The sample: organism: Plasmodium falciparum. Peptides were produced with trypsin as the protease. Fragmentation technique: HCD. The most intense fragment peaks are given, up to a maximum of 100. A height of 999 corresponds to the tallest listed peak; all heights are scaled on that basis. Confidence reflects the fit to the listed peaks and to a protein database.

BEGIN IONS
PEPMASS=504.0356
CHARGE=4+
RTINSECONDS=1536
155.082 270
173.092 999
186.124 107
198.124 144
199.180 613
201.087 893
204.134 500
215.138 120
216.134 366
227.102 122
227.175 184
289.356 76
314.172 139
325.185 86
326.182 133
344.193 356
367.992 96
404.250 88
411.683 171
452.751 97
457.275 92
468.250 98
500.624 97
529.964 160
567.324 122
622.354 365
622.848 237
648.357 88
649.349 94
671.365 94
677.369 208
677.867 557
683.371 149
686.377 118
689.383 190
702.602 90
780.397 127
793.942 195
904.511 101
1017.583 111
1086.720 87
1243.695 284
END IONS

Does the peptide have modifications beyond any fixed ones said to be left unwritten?
Modifications to report: none.

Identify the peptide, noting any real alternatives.
1. AEIISKQPELSKDVATVGK (very strong)

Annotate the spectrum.
- 173.092: a2
- 186.124: y2-H2O
- 198.124: internal SK-H2O
- 199.180: internal II-CO
- 201.087: b2
- 204.134: y2
- 216.134: internal SK
- 227.102: internal PE
- 227.175: internal II
- 314.172: b3
- 326.182: internal SKQ-H2O
- 344.193: internal SKQ
- 404.250: y4
- 457.275: y5-H2O
- 500.624: y14^3
- 567.324: y16^3
- 622.354: y12^2
- 677.369: y13-H2O^2
- 677.867: y13-NH3^2
- 686.377: y13^2
- 689.383: y7
- 793.942: y15^2
- 904.511: y9
- 1243.695: y12

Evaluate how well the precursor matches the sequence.
With a calculated m/z of 504.0361, the error comes to -1.0 ppm.